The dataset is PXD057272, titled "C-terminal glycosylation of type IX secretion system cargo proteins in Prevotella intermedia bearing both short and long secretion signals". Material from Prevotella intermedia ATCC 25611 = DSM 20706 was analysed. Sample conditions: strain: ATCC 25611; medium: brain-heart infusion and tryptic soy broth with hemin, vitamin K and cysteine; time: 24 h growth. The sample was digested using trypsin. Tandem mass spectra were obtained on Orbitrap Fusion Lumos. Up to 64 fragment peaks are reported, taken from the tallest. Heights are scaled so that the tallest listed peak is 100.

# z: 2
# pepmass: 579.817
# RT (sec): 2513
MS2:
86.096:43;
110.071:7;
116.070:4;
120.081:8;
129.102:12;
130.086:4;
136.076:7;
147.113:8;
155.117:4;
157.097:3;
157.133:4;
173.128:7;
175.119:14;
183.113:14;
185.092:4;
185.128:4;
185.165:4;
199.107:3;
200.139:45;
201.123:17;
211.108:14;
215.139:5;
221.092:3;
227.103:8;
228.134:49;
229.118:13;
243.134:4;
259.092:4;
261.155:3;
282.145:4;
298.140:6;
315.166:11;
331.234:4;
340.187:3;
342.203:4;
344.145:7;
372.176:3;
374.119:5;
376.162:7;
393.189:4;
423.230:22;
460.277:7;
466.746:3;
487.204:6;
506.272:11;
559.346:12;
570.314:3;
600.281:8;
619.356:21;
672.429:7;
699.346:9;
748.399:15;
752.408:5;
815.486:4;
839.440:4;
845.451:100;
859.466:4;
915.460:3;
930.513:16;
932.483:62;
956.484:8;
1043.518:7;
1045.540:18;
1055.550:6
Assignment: IDEEIVELAK (secure)
Mods: none | Share of listed intensity explained: 32% | Bonds covered: 7 of 9 | Source protein: Pyruvate carboxylase subunit B (PIOMA14_I_0863, A0A0S3UIU0) | Protein positions: 406-415 | Measured neutral mass: 1157.619 Da
Fragment ions: 200.139 y2-H2O; 86.096 Imm-L/I; 1045.540 y9; 201.123 a2; 930.513 y8; 211.108 b2-H2O; 229.118 b2; 129.102 y1-H2O; 559.346 y5; 147.113 y1; 460.277 y4; 672.429 y6; 487.204 b4; 374.119 int DEE; 331.234 y3; 130.086 y1-NH3; 342.203 int EIV; 372.176 int EEI
Probable co-eluting peptide: LSGSIVYFDR, charge 2, m/z 578.80; its peaks: 175.119 y1; 600.281 y4; 699.346 y5; 956.484 y8; 1043.518 y9